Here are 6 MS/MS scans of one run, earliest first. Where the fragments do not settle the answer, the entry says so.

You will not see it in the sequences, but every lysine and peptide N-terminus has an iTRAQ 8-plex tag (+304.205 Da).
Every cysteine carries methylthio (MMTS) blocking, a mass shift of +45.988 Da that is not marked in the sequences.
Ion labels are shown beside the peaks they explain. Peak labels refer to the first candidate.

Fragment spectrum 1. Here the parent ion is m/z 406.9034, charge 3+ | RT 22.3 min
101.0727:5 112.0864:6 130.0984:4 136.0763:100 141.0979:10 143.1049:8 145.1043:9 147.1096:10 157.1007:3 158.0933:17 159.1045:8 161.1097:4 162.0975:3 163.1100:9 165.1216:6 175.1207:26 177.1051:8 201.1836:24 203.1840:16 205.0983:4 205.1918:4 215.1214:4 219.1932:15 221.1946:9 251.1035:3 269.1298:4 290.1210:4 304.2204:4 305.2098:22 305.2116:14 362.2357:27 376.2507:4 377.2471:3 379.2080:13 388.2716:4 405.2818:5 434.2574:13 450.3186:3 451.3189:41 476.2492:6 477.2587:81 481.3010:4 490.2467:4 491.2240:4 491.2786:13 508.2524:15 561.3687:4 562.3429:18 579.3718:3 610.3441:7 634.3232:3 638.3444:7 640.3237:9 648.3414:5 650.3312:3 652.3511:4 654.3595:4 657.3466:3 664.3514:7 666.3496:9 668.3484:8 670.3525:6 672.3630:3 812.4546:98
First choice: no reliable match
Neutral mass: 1217.688 Da

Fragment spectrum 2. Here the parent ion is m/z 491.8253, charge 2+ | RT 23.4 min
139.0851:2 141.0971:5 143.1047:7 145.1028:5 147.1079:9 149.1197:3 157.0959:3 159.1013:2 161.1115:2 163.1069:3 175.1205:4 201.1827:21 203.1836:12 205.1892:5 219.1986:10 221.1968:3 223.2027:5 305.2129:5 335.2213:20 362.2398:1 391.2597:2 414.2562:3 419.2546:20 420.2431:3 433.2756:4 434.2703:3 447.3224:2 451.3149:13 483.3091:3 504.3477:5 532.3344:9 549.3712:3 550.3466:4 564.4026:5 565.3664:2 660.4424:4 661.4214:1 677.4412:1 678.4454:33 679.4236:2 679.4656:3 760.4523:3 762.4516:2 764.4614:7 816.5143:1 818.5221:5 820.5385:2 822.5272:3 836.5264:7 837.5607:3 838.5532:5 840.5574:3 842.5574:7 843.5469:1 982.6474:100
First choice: unassigned
Neutral mass: 981.636 Da

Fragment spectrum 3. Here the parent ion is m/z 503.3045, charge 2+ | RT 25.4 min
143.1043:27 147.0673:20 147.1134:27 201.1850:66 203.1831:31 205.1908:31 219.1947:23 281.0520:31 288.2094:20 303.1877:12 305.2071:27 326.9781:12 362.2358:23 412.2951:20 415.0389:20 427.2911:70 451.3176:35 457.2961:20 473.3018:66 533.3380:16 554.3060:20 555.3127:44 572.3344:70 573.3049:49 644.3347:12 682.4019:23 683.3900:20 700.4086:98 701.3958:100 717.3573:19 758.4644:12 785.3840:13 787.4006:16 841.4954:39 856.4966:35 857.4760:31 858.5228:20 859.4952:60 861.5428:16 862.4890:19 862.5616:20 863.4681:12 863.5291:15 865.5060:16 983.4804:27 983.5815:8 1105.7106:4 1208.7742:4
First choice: unknown
Neutral mass: 1004.594 Da

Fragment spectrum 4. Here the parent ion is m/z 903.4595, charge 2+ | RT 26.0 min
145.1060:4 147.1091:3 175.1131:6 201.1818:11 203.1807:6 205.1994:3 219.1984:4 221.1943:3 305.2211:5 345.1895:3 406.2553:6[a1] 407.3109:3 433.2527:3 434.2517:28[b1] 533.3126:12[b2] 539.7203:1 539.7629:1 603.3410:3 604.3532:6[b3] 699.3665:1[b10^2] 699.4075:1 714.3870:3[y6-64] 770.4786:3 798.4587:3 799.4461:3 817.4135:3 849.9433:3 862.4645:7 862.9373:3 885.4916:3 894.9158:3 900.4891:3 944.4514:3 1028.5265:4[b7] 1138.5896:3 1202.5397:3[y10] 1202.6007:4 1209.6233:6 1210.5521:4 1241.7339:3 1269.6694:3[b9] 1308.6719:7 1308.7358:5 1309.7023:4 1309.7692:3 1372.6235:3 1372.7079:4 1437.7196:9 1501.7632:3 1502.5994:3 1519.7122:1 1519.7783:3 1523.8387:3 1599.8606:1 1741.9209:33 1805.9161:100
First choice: EVAGHTEQLQM[+15.9949]SR (90%)
Monoisotopic mass: 1804.9045 Da | Neutral mass: 1804.904 Da

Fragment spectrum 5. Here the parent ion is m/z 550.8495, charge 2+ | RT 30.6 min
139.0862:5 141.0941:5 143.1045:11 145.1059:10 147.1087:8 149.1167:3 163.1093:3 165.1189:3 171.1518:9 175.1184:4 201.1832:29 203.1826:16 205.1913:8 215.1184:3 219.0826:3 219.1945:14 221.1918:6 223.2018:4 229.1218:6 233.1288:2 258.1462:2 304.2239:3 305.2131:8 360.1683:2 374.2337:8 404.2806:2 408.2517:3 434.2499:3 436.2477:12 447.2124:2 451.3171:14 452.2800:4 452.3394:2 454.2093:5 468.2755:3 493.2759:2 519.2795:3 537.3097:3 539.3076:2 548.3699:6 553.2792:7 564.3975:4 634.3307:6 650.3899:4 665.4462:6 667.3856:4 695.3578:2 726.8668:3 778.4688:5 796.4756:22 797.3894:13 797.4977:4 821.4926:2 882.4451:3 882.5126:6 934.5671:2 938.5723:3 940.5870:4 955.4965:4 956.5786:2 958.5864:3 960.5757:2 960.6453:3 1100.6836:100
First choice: unknown
Neutral mass: 1099.684 Da

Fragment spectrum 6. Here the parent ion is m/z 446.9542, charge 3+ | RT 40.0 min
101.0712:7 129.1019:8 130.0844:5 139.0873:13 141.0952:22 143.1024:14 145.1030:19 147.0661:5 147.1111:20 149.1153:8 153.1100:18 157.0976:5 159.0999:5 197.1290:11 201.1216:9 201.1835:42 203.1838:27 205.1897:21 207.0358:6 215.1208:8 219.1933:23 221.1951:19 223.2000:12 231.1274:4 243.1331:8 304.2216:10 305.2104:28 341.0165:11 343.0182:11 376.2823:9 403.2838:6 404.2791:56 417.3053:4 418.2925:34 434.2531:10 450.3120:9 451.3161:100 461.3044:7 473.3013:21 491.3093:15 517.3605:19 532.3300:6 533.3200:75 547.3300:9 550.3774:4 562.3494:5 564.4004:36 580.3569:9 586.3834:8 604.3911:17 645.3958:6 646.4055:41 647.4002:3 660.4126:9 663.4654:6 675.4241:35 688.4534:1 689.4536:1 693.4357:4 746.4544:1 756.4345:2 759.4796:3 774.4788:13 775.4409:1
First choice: no peptide assigned
Neutral mass: 1337.841 Da

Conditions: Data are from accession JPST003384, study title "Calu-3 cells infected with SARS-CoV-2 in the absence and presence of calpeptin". The sample under study is from Homo sapiens. The sample: strain: Calu-3; material: cells. Protein digestion was performed with trypsin. Instrument: TripleTOF 5600.